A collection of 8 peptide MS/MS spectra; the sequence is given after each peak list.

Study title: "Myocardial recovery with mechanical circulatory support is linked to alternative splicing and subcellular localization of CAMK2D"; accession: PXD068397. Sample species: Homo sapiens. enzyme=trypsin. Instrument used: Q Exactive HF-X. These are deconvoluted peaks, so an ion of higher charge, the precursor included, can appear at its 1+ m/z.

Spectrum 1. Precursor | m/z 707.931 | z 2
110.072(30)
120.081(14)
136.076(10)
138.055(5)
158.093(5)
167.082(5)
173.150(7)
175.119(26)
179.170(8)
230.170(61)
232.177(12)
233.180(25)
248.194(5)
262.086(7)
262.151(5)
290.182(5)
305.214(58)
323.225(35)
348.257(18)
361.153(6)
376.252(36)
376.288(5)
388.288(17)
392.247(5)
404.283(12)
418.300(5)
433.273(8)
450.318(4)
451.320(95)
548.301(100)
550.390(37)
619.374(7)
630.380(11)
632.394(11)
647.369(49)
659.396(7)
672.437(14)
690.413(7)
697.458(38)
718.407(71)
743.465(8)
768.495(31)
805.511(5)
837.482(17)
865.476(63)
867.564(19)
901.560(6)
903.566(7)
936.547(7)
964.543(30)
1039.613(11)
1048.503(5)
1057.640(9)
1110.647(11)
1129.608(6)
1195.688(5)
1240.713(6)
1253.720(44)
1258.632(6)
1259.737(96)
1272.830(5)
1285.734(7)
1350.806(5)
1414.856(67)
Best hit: [TMTpro]-AGDVAFVK[TMTpro]
Estimated confidence: 0.99
Modified residues: a TMTpro tag on the N-terminus and a TMTpro tag on K8
Formula: C53[13C]14H109N11[15N]4O17
Explained intensity: 57%
Cleavages seen: 7 of 7
Precursor neutral mass: 1413.847 Da
Specificity: one end was not made by the enzyme
Peaks accounted for:
451.320  y1
550.390  y2
697.458  y3
768.495  y4
867.564  y5
1039.613  y7
376.252  b1
433.273  b2
548.301  b3
647.369  b4
718.407  b5
865.476  b6
964.543  b7
348.257  a1
619.374  a4
690.413  a5
837.482  a6
936.547  a7
1414.856  p
120.081  imm. F
305.214  intact tag

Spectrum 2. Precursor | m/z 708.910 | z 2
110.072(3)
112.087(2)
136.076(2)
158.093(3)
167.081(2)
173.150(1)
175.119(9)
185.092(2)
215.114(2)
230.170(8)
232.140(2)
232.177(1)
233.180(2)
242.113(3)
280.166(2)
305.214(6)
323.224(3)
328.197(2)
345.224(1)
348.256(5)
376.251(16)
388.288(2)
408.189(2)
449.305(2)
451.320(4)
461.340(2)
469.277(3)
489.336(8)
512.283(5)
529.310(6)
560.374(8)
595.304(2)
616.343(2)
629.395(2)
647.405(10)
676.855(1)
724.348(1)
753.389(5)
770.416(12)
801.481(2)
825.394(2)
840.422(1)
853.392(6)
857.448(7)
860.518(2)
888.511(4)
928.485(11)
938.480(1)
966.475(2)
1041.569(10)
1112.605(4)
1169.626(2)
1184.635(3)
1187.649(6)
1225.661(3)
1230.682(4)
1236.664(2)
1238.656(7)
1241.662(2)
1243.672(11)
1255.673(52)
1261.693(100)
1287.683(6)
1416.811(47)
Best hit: [TMTpro]-AIASPGSPSLGR
Estimated confidence: 0.99
Modified residues: a TMTpro tag on the N-terminus
Formula: C55[13C]7H106N16[15N]2O19
Explained intensity: 43%
Cleavages seen: 9 of 11
Precursor neutral mass: 1415.805 Da
Specificity: one end was not made by the enzyme
Peaks accounted for:
175.119  y1
232.140  y2
345.224  y3
529.310  y5
616.343  y6
770.416  y8
857.448  y9
928.485  y10
1041.569  y11
376.251  b1
489.336  b2
560.374  b3
647.405  b4
801.481  b6
888.511  b7
158.093  y1-NH3
215.114  y2-NH3
328.197  y3-NH3
512.283  y5-NH3
753.389  y8-NH3
840.422  y9-NH3
629.395  b4-H2O
348.256  a1
461.340  a2
860.518  a7
1416.811  p
242.113  int(SPG)
112.087  imm. R-NH3
305.214  intact tag

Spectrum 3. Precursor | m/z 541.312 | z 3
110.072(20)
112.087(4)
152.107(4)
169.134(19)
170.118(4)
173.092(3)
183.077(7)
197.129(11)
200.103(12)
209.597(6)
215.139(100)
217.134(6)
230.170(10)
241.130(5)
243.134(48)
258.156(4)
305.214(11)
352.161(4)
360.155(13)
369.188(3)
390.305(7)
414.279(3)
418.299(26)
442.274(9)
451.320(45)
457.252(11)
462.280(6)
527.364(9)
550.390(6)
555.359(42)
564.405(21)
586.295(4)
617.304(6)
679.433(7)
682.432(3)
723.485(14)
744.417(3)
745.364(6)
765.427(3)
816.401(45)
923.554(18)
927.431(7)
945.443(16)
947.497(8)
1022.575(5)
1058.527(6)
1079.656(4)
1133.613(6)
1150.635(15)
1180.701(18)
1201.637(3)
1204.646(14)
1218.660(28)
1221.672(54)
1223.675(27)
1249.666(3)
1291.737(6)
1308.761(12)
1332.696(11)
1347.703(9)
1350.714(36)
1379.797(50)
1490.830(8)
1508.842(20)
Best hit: LEAQTRPFDLK[TMTpro]
Estimated confidence: 0.99
Modified residues: a TMTpro tag on K11
Formula: C67[13C]7H121N17[15N]2O21
Explained intensity: 43%
Cleavages seen: 9 of 10
Precursor neutral mass: 1620.914 Da
Peaks accounted for:
451.320  y1
564.405  y2
679.433  y3
923.554  y5
462.280  y5 2+
1079.656  y6
1180.701  y7
1308.761  y8
1379.797  y9
1508.842  y10
243.134  b2
1058.527  b9
1291.737  y8-NH3
1490.830  y10-H2O
215.139  a2
360.155  int(PFD)
457.252  int(AQTR)
112.087  imm. R-NH3
305.214  intact tag

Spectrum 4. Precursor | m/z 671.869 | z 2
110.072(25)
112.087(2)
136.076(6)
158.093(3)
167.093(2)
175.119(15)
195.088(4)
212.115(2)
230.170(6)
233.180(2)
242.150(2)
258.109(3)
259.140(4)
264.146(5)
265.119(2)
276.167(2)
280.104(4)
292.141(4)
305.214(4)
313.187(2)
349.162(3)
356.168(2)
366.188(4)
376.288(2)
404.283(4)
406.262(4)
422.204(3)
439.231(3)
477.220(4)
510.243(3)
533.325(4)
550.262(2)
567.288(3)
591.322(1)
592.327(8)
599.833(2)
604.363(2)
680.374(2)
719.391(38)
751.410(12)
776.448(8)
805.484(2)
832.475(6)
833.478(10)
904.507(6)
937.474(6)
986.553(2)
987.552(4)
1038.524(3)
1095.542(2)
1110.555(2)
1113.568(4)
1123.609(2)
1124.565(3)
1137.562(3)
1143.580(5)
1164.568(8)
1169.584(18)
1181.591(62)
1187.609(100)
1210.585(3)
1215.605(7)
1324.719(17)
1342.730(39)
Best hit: [TMTpro]-TGEALQYTR
Estimated confidence: 0.99
Modified residues: a TMTpro tag on the N-terminus
Formula: C52[13C]7H96N14[15N]2O19
Explained intensity: 25%
Cleavages seen: 7 of 8
Precursor neutral mass: 1341.723 Da
Specificity: one end was not made by the enzyme
Peaks accounted for:
175.119  y1
276.167  y2
439.231  y3
567.288  y4
680.374  y5
751.410  y6
937.474  y8
406.262  b1
592.327  b3
776.448  b5
904.507  b6
158.093  y1-NH3
259.140  y2-NH3
422.204  y3-NH3
550.262  y4-NH3
1342.730  p
112.087  imm. R-NH3
136.076  imm. Y
305.214  intact tag

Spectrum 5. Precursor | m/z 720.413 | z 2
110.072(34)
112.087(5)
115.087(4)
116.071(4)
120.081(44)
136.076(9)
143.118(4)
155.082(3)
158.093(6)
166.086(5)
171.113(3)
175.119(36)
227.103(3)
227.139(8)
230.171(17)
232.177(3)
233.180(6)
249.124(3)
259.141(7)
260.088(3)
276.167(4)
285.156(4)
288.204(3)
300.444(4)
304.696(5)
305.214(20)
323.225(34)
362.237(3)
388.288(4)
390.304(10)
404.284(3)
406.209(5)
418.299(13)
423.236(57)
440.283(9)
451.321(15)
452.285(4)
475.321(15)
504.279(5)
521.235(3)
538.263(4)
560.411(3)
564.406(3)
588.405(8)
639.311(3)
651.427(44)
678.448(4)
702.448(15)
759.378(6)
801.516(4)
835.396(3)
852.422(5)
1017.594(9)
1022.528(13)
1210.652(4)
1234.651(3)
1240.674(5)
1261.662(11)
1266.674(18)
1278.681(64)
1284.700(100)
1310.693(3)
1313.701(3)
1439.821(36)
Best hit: [TMTpro]-LGINVTDFTR
Estimated confidence: 0.99
Modified residues: a TMTpro tag on the N-terminus
Formula: C58[13C]7H107N15[15N]2O19
Explained intensity: 42%
Cleavages seen: 9 of 9
Precursor neutral mass: 1438.811 Da
Specificity: one end was not made by the enzyme
Peaks accounted for:
175.119  y1
276.167  y2
423.236  y3
538.263  y4
639.311  y5
852.422  y7
1022.528  y9
418.299  b1
475.321  b2
588.405  b3
702.448  b4
801.516  b5
1017.594  b7
158.093  y1-NH3
259.141  y2-NH3
406.209  y3-NH3
521.235  y4-NH3
835.396  y7-NH3
390.304  a1
560.411  a3
1439.821  p
285.156  int(GIN)
112.087  imm. R-NH3
120.081  imm. F
305.214  intact tag

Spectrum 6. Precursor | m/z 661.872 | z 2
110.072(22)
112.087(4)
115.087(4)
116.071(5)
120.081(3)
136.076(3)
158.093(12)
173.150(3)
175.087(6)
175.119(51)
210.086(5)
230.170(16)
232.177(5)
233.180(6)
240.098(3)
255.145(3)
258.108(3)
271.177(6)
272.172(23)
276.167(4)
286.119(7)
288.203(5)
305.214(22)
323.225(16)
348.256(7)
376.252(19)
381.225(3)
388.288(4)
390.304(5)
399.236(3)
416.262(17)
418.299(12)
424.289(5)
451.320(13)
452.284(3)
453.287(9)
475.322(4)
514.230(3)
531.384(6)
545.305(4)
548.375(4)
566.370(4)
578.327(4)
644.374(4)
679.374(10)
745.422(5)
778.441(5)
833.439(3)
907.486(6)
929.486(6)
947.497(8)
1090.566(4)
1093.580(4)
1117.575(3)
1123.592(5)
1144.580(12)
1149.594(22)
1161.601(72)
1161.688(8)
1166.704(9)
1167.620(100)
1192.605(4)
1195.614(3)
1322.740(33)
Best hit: [TMTpro]-AW[Oxidation]TVEQLR
Estimated confidence: 0.90
Modified residues: a TMTpro tag on the N-terminus and oxidation on W2
Formula: C53[13C]7H96N14[15N]2O17
Explained intensity: 33%
Cleavages seen: 7 of 7
Precursor neutral mass: 1321.729 Da
Peaks accounted for:
175.119  y1
288.203  y2
416.262  y3
545.305  y4
644.374  y5
745.422  y6
947.497  y7
376.252  b1
578.327  b2
679.374  b3
778.441  b4
907.486  b5
158.093  y1-NH3
271.177  y2-NH3
399.236  y3-NH3
929.486  y7-H2O
348.256  a1
1322.740  p
112.087  imm. R-NH3
305.214  intact tag

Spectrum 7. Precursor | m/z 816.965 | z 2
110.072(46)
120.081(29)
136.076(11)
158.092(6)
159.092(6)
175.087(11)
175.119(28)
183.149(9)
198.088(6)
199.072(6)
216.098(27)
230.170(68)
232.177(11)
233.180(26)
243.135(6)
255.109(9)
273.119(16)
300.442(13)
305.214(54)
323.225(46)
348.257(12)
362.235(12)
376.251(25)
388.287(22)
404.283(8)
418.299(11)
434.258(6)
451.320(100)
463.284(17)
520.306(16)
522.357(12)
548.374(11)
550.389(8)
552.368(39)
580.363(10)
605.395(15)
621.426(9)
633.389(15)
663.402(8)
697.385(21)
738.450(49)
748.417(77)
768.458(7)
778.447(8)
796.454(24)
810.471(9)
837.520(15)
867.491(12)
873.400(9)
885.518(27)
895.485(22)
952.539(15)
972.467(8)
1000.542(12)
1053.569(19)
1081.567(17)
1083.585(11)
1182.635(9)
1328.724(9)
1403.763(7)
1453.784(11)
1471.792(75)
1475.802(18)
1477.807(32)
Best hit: [TMTpro]-GTGIN[Deamidated]FWTK[TMTpro]
Estimated confidence: 0.99
Modified residues: a TMTpro tag on the N-terminus, deamidation on N5 and a TMTpro tag on K9
Formula: C64[13C]14H119N13[15N]4O20
Explained intensity: 41%
Cleavages seen: 8 of 8
Precursor neutral mass: 1631.915 Da
Peaks accounted for:
451.320  y1
552.368  y2
738.450  y3
885.518  y4
1000.542  y5
362.235  b1
463.284  b2
520.306  b3
633.389  b4
748.417  b5
895.485  b6
1081.567  b7
434.258  y4-H2O 2+
605.395  a4
867.491  a6
1053.569  a7
120.081  imm. F
159.092  imm. W
305.214  intact tag

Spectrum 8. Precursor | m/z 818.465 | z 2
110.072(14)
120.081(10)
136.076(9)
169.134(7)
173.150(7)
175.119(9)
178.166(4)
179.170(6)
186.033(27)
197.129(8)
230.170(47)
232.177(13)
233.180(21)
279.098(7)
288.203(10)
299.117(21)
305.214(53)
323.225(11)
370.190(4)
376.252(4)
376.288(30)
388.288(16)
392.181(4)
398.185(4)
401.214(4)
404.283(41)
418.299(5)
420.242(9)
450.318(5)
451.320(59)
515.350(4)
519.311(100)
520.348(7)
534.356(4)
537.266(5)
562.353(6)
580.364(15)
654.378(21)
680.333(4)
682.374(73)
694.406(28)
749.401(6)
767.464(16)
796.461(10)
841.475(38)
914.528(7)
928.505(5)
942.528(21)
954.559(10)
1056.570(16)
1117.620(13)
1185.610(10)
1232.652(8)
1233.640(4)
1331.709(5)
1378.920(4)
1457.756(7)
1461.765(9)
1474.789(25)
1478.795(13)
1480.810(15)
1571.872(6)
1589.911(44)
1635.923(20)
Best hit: [TMTpro]-VN[Deamidated]YIFNEK[TMTpro]
Estimated confidence: 0.99
Modified residues: a TMTpro tag on the N-terminus, deamidation on N2 and a TMTpro tag on K8
Formula: C64[13C]14H120N12[15N]4O21
Explained intensity: 57%
Cleavages seen: 7 of 7
Precursor neutral mass: 1634.915 Da
Peaks accounted for:
451.320  y1
580.364  y2
694.406  y3
841.475  y4
954.559  y5
1117.620  y6
1232.652  y7
404.283  b1
519.311  b2
682.374  b3
942.528  b5
1056.570  b6
1185.610  b7
562.353  y2-H2O
376.288  a1
654.378  a3
914.528  a5
1635.923  p
279.098  int(N[Deamidated]Y)
392.181  int(N[Deamidated]YI)
120.081  imm. F
136.076  imm. Y
305.214  intact tag